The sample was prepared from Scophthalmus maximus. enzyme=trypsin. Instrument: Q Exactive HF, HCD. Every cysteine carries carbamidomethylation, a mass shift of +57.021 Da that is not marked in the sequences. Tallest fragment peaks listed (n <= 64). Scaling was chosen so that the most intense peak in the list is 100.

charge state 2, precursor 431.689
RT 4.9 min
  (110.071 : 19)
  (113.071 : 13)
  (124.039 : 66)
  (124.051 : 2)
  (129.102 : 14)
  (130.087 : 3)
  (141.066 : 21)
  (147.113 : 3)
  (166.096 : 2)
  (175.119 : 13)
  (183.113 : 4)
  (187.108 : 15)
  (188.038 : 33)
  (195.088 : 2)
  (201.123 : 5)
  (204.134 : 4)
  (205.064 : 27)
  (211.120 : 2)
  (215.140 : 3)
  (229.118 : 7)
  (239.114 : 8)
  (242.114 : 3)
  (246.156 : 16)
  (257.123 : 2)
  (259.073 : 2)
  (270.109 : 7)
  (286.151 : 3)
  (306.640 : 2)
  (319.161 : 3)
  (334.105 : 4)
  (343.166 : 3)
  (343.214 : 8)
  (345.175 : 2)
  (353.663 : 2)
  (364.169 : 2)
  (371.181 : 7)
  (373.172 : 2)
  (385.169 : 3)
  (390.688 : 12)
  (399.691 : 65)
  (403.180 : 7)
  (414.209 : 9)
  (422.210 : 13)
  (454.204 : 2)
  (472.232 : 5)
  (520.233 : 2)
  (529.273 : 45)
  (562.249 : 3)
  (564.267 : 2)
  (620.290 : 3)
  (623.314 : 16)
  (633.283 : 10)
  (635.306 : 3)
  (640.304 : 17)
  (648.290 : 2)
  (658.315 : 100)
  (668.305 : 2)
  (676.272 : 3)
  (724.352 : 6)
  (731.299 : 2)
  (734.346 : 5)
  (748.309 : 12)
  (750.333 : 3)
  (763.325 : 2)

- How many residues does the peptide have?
  It contains 8 residues.

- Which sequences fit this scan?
  GM[Oxidation]EGERPA
Probability correct: 99%

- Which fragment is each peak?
  y6 at 658.315, prec-CH4SO++ at 399.691, y5 at 529.273, b2 at 205.064, b2-CH4SO at 141.066, y6-H2O at 640.304, y2 at 187.108, b3-CH4SO at 270.109, y7++ at 403.180, y7-CH4SO++ at 371.181, b3 at 334.105, b6 at 676.272

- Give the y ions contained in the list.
  y2, y5, y6 and y7.

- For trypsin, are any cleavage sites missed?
  Missed sites: 0.

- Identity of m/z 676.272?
  m/z 676.272 corresponds to b6, i.e. the first 6 residues (GMEGER), charge 1+.

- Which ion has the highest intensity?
  The annotation at m/z 658.315 is y6, which stands for the last 6 residues (EGERPA), charge 1+.